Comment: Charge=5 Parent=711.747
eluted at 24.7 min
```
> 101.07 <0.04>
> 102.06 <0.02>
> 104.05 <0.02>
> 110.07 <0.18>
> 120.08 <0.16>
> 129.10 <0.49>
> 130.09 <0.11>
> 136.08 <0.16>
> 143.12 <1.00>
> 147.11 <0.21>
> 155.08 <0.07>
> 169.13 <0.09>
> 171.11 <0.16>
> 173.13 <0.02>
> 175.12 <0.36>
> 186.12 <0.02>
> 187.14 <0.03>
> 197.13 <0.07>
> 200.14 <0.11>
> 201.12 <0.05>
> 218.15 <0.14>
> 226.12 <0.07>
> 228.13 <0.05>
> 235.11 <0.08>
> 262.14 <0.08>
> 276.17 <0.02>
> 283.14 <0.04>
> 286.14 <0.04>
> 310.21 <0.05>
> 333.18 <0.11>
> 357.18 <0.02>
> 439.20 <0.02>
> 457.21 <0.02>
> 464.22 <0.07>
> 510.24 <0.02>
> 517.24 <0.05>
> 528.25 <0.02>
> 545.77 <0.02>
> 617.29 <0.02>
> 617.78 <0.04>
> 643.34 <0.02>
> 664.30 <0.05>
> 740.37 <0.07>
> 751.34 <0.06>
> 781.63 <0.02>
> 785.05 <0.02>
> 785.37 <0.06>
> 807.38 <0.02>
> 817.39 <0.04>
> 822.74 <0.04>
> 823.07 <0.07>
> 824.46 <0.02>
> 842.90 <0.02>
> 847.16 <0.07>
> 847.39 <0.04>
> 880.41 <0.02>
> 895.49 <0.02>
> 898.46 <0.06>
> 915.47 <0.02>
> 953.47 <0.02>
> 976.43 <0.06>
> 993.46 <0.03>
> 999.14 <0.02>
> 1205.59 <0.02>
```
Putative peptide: GIDFKEDGNILGHK[Carbamidomethyl]LEYNYNSHNVYIMADK [long shot, 15%]; or GIDFKEDGNILGH[Carbamidomethyl]KLEYNYNSHNVYIMADK [long shot, 10%]
Neutral mass: 3553.699 Da
What each peak is (first sequence):
102.06  imm. E
104.05  imm. M
110.07  imm. H
120.08  imm. F
129.10  y1-H2O
130.09  y1-NH3
136.08  imm. Y
143.12  a2
147.11  y1
171.11  b2
200.14  internal NI-CO
228.13  internal NI
262.14  y2
276.17  internal FK
286.14  b3
333.18  y3
464.22  y4
545.77  y9^2+
740.37  y6
785.05  y19^3+
822.74  y20^3+
953.47  y8
976.43  b9
993.46  b25^3+

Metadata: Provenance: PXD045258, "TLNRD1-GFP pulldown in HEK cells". Biological source: Homo sapiens. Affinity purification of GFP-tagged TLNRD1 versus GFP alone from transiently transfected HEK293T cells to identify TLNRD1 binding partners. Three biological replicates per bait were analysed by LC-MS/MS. Digestion protease: trypsin. The peptide ions were fragmented by HCD; the mass spectrometer was Orbitrap Fusion Lumos.